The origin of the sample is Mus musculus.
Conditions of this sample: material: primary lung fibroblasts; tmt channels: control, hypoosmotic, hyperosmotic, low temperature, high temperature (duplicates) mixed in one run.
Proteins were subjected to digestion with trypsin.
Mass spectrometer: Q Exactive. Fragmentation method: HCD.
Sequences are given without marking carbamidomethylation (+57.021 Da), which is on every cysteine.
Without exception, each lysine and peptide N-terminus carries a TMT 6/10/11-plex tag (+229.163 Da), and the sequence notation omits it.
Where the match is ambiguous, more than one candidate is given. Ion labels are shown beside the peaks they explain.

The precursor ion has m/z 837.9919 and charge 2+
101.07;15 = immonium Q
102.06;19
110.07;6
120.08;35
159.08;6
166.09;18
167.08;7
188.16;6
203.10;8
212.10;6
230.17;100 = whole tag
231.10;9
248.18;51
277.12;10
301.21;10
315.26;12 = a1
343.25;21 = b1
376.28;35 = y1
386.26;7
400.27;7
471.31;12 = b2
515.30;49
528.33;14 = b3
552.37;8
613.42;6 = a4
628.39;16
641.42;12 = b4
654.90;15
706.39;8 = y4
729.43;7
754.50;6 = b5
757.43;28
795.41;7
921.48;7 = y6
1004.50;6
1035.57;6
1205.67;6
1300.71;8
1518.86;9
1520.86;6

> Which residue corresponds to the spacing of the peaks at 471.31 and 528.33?
With a residue mass of 57.02, glycine (G) matches the gap of 57.02.

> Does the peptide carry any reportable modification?
No reportable modification.

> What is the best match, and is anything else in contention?
LQGILSQSQDK
Probability correct: 99%

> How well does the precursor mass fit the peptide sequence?
The calculated m/z is 837.9932, so the error is -1.5 ppm.

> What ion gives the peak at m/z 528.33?
The signal at m/z 528.33 corresponds to b3, namely the first 3 residues (LQG), charge 1+.

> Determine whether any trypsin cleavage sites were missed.
No.